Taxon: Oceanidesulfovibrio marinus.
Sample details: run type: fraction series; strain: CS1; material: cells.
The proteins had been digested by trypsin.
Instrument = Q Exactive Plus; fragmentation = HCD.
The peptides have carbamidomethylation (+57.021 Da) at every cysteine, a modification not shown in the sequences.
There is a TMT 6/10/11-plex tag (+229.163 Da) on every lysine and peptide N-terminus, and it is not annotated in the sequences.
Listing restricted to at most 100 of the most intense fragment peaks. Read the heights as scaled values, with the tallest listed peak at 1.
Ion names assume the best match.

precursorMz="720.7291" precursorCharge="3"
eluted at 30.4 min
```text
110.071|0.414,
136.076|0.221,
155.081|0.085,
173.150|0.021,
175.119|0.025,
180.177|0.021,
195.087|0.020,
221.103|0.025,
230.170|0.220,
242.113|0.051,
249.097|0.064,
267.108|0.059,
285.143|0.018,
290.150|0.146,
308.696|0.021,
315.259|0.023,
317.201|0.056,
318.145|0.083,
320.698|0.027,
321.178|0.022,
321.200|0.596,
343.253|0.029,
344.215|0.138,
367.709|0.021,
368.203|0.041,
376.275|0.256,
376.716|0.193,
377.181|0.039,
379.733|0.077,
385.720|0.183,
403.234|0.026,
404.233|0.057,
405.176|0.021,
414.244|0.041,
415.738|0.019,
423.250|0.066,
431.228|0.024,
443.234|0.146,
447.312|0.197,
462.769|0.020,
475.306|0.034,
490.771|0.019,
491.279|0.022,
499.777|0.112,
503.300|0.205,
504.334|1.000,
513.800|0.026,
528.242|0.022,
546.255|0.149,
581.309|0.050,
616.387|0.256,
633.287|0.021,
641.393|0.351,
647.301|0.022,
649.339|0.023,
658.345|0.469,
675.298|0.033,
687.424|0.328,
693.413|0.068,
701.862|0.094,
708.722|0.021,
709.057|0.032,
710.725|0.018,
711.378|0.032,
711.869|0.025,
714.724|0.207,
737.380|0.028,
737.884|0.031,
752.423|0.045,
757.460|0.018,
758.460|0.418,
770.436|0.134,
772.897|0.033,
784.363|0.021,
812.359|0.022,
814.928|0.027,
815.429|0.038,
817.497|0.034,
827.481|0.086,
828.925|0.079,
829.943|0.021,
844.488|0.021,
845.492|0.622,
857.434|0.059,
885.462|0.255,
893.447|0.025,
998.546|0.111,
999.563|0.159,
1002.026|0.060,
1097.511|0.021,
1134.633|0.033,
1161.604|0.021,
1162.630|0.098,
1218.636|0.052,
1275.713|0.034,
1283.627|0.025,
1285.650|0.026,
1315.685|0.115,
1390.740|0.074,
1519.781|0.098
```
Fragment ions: y1 at 376.275, y2 at 447.312, y3 at 504.334, y4 at 641.393, y4++ at 321.200, y5 at 770.436, y5++ at 385.720, y6 at 885.462, y6++ at 443.234, y7 at 998.546, y7++ at 499.777, y8 at 1161.604, y8++ at 581.309, y9 at 1218.636, y10 at 1315.685, y10++ at 658.345, y11++ at 701.862, y12++ at 737.380, y13++ at 772.897, b1 at 317.201, b2 at 404.233, b3 at 503.300, b4 at 616.387, b5 at 687.424, b6 at 758.460, b7 at 845.492, b9 at 999.563, b10 at 1162.630, b11 at 1275.713, b12 at 1390.740, b13 at 1519.781, b14++ at 828.925, b15++ at 857.434, y5-H2O at 752.423, y5-H2O++ at 376.716, y7-H2O++ at 490.771, y10-H2O++ at 649.339, b7-H2O at 827.481, a3 at 475.306, a7 at 817.497, a10 at 1134.633, prec-H2O+++ at 714.724, int(PG) at 155.081, int(HG) at 195.087, int(SPG) at 242.113, int(EH-H2O) at 249.097, int(EH) at 267.108, int(PGY) at 318.145, int(SPGY) at 405.176, int(PGYL) at 431.228, int(PGYLD) at 546.255, int(PGYLDE) at 675.298, imm(H) at 110.071, imm(Y) at 136.076, cleaved tag at 230.170, y12++ iso1 at 737.884
Peptide: SSVIAASPGYLDEHGAK, probability 99%
Modified residues: only the fixed ones | Monoisotopic mass: 2159.1628 Da | Explained intensity: 86% | Protein match: Histidinol dehydrogenase (hisD, A0ABX6NEK1) | Residues: 400-416 | Precursor neutral mass: 2159.165 Da